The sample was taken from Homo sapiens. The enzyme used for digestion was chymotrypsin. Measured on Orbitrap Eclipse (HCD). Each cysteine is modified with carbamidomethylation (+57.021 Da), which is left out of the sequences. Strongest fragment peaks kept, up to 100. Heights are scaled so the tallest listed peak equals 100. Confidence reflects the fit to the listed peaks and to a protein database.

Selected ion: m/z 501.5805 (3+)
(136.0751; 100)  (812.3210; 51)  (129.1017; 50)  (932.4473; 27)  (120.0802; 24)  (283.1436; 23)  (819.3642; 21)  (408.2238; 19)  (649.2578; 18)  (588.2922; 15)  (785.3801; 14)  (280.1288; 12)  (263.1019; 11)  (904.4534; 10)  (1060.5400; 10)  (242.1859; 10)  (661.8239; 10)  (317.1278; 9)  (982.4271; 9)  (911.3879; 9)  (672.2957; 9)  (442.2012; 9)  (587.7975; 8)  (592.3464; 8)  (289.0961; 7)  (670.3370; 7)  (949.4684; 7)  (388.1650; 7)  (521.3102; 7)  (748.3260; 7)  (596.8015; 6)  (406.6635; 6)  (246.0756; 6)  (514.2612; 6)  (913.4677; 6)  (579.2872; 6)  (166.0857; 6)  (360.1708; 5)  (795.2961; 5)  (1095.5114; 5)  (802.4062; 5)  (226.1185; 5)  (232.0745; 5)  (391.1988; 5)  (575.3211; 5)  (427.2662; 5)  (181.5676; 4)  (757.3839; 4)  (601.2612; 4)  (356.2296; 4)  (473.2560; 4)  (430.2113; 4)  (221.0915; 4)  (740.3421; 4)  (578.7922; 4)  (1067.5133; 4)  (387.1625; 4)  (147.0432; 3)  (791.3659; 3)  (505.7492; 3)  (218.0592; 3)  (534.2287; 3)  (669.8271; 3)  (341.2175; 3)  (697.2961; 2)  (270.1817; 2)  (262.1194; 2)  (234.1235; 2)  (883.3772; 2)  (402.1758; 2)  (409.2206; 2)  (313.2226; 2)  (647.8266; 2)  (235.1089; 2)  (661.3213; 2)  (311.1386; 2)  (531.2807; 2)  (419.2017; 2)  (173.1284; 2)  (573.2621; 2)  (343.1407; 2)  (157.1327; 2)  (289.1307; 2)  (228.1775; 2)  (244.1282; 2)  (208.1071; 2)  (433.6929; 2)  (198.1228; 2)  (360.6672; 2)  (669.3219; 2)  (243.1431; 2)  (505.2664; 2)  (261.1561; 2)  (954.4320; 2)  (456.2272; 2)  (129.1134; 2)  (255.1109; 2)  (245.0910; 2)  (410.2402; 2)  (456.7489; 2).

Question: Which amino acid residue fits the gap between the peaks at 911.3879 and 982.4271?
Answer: The gap comes to 71.0392. The residue that fits is alanine (A), residue mass 71.0371.

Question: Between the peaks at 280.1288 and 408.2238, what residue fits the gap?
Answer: Between the peaks lies a gap of 128.0950, matching lysine (K), for which the residue mass is 128.0950.

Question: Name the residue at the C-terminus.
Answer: The residue is phenylalanine (F).

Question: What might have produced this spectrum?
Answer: YFDRDDVALKNF, confident, 99%

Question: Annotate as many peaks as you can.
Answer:
m/z 120.0802: immonium F
m/z 129.1134: immonium R
m/z 136.0751: immonium Y
m/z 166.0857: y1
m/z 242.1859: LK internal
m/z 243.1431: KN internal
m/z 261.1561: y4++
m/z 262.1194: y2-H2O
m/z 263.1019: y2-NH3
m/z 280.1288: y2
m/z 283.1436: a2
m/z 311.1386: b2
m/z 313.2226: ALK internal
m/z 356.2296: LKN internal
m/z 387.1625: DRD internal
m/z 391.1988: y3-NH3
m/z 406.6635: b6++
m/z 408.2238: y3
m/z 419.2017: FDR internal
m/z 427.2662: ALKN internal
m/z 521.3102: y4
m/z 534.2287: FDRD internal
m/z 575.3211: y5-NH3
m/z 587.7975: y10-H2O++
m/z 588.2922: y10-NH3++
m/z 592.3464: y5
m/z 596.8015: y10++
m/z 661.8239: y11-NH3++
m/z 669.3219: b11++
m/z 669.8271: b11++ iso1
m/z 670.3370: y11++
m/z 697.2961: b5
m/z 795.2961: b6-NH3
m/z 812.3210: b6
m/z 911.3879: b7
m/z 954.4320: a8
m/z 982.4271: b8
m/z 1060.5400: y9-NH3
m/z 1067.5133: a9
m/z 1095.5114: b9